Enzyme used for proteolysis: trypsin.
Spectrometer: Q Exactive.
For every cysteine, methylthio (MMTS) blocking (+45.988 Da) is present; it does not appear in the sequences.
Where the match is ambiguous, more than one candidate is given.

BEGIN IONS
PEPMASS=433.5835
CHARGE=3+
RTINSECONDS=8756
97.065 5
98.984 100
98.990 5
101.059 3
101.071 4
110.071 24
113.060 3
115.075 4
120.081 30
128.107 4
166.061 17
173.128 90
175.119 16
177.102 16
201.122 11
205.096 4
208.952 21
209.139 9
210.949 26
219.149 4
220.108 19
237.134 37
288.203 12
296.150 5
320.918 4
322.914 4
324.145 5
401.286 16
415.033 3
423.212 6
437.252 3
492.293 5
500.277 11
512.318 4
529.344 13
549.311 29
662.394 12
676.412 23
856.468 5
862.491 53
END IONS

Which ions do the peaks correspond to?
175.119 = y1+; 288.203 = y2+; 401.286 = y3+; 529.344 = y4+; 676.412 = y5+; 862.491 = y6+; 500.277 = y7++; 201.122 = b2+; 437.252 = b4+; 512.318 = y4-NH3+; 173.128 = a2+; 209.139 = internal VH-CO; 237.134 = internal VH; 296.150 = internal HW-CO; 324.145 = internal HW; 423.212 = internal VHW; 101.071 = imm Q; 110.071 = imm H; 120.081 = imm F

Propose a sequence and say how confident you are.
SIVHWFQILR (firm, 99%)